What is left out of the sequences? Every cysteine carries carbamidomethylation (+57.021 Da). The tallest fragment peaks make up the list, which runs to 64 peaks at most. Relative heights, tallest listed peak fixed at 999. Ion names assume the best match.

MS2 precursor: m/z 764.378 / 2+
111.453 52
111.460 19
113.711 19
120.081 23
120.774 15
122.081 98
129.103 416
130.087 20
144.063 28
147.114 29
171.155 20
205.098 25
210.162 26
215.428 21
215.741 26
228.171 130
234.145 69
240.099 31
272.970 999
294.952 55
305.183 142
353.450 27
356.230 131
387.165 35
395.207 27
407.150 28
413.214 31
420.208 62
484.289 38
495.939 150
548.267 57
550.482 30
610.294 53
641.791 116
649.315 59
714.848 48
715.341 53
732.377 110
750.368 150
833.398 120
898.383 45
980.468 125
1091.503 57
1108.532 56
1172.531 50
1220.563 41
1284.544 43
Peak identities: 120.081 -> imm(F), 129.103 -> y1-H2O, 130.087 -> y1-NH3, 147.114 -> y1, 210.162 -> b2-H2O, 228.171 -> b2, 234.145 -> y2, 305.183 -> y3, 356.230 -> b3, 420.208 -> y4, 484.289 -> b4, 548.267 -> y5, 641.791 -> y11-H2O++, 649.315 -> y6, 714.848 -> y12++, 732.377 -> prec-CH4SO++, 750.368 -> y7, 833.398 -> y8-CH4SO, 980.468 -> y9-CH4SO, 1091.503 -> b9-NH3, 1108.532 -> b9, 1172.531 -> y10
Peptide: VKQQFM[Oxidation]TTQDASK
Posterior probability: 0.99
PTMs: oxidation on M6
Protein's organism: Homo sapiens
Precursor neutral mass: 1526.741 Da
Residues whose order the peaks leave open: F5-M6

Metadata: The sample under study is from Homo sapiens. The digesting enzyme was trypsin. Tandem mass spectra were obtained by HCD.